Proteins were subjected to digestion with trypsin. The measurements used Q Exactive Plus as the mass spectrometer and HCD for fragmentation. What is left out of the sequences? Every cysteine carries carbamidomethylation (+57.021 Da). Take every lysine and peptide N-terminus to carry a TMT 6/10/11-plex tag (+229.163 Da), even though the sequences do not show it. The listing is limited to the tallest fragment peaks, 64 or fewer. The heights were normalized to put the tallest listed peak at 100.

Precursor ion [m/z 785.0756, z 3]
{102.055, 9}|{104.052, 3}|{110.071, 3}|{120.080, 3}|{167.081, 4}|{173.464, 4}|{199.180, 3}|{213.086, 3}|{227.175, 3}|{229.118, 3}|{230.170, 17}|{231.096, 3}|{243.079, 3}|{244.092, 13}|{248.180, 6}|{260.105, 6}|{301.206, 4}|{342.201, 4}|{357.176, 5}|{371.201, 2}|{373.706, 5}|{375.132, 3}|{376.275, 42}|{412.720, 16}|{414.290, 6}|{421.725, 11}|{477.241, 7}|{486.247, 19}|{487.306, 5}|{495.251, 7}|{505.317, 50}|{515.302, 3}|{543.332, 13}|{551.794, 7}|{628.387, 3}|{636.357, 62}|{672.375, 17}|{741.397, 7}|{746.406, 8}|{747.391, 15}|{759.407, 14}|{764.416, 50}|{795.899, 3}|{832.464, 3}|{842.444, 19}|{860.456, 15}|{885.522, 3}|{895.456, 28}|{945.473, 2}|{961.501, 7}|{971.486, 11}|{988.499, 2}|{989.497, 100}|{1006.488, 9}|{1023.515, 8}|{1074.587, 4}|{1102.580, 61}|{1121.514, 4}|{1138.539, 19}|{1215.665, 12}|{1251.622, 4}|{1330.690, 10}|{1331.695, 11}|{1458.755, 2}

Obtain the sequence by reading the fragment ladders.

Since the precursor at m/z 785.0756 has charge 3+, its neutral mass is 2352.205 Da.

y series from the C-terminal end, starting value H2O + H+ (19.018):
y1 376.275: +357.257 = K(+229.16)
y2 505.317: +129.042 = E
y3 636.357: +131.040 = M
y4 764.416: +128.059 = Q
y5 895.456: +131.040 = M
y6 1023.515: +128.059 = Q
y7 1138.539: +115.024 = D
y8 1251.622: +113.083 = L/I
The last y ion falls 1101.59 short of MH+, which corresponds to a gap, left open

Series: b; read from: N-terminus; start: a proton (1.007):
b1 301.206: +300.199 = A with the terminal +229.16
b2 414.290: +113.084 = L/I
b3 543.332: +129.042 = E
b4 672.375: +129.043 = E
b5 759.407: +87.032 = S
b6 860.456: +101.049 = T
b7 989.497: +129.041 = E
b8 1102.580: +113.083 = L/I
b9 1215.665: +113.085 = L/I
b10 1330.690: +115.025 = D
b11 1458.755: +128.065 = Q

Record: peptide ALEESTELIDQMQMEK, matched; mass 2352.196 Da, calculated. The steps do not tell L from I, so the letters chosen there are not shown by the ladders.

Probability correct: 0.90
Matched peaks:
imm(E) 102.055
imm(M) 104.052
int(LI-CO) 199.180
int(TE-H2O) 213.086
int(LI) 227.175
int(ID) 229.118
whole tag 230.170
int(TE) 231.096
int(DQ) 244.092
int(QM) 260.105
b1 301.206
int(LID) 342.201
int(IDQ) 357.176
y4-H2O 2+ 373.706
int(DQM) 375.132
y1 376.275
b2 414.290
y2-H2O 487.306
y2 505.317
b3 543.332
y3 636.357
b4 672.375
b5-H2O 741.397
y4-H2O 746.406
b5 759.407
y4 764.416
a6 832.464
b6-H2O 842.444
b6 860.456
y5 895.456
a7 961.501
b7-H2O 971.486
b7 989.497
y6-NH3 1006.488
y6 1023.515
a8 1074.587
b8 1102.580
y7-NH3 1121.514
y7 1138.539
b9 1215.665
y8 1251.622
b10 1330.690
b10 isotope 1331.695
b11 1458.755